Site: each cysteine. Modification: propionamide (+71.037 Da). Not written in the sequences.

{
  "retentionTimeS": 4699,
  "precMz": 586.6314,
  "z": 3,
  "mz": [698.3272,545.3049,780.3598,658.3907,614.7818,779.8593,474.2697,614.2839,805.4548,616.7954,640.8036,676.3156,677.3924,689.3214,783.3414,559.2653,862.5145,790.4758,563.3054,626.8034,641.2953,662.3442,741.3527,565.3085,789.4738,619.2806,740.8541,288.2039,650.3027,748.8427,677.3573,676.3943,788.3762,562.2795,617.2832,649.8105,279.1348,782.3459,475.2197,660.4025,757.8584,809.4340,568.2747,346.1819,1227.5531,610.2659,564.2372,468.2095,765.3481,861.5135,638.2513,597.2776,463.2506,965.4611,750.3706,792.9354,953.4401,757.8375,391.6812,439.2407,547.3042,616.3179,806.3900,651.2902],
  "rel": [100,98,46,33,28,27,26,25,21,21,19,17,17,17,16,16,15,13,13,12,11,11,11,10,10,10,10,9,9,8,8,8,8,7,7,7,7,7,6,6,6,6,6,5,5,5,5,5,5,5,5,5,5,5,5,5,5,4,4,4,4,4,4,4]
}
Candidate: VYTVVDEM(+15.99)FLAGEIR - 99%
Precursor mass error: +1.0 ppm
Explained intensity: 26%
Organism: Homo sapiens
Observed mass: 1756.872 Da
Order not shown by the fragments: V1-V4, V5-D6, G12-E13, I14-R15
Fragment ions: y2 = 288.2039, y4 = 474.2697, y5 = 545.3049, y6 = 658.3907, y7 = 805.4548, b4 = 463.2506, b6 = 677.3573, b7 = 806.3900, b8 = 953.4401, b3-H2O = 346.1819, b7-H2O = 788.3762
Probable co-eluting peptide: NGGLGHMNIALLSDLTK, charge 3, m/z 585.31; its peaks: y5 = 563.3054, y6 = 676.3943, y7 = 789.4738, b10 = 965.4611

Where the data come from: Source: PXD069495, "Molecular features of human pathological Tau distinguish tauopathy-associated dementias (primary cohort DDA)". Species: Homo sapiens. Sample details: material: cerebral cortex; clinical group: chronic traumatic encephalopathy; extract: sarkosyl-insoluble fraction. Proteins were cut into peptides with trypsin. Instrument | timsTOF Pro.